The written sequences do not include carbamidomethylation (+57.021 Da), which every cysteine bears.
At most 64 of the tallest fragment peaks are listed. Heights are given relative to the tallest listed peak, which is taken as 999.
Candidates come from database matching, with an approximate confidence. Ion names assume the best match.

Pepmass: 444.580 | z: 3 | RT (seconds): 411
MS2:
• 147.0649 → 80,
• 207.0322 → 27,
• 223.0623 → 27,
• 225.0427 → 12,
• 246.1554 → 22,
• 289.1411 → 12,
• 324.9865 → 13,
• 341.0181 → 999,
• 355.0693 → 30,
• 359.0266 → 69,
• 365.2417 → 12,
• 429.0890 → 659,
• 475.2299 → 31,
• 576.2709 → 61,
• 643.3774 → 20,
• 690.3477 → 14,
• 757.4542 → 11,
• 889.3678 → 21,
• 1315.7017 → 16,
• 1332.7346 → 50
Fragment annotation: 246.1554: y2 +AR, 475.2299: y4 +ND, 576.2709: y5 +T, 643.3774: b6
Matches: {"KKTGLDITNDAR": "high, 90%"}
Explained intensity: 6%
Cleavages seen: 4 of 11
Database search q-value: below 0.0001
Residues whose order the peaks leave open: K1-D6, N9-D10, A11-R12

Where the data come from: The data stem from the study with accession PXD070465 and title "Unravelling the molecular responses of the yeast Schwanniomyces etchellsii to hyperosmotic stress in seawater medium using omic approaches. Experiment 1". Sample details: organism: Schwanniomyces etchellsii; strain: CECT 11406; material: yeast cells. Proteins were digested with trypsin. These spectra were measured on TripleTOF 6600+.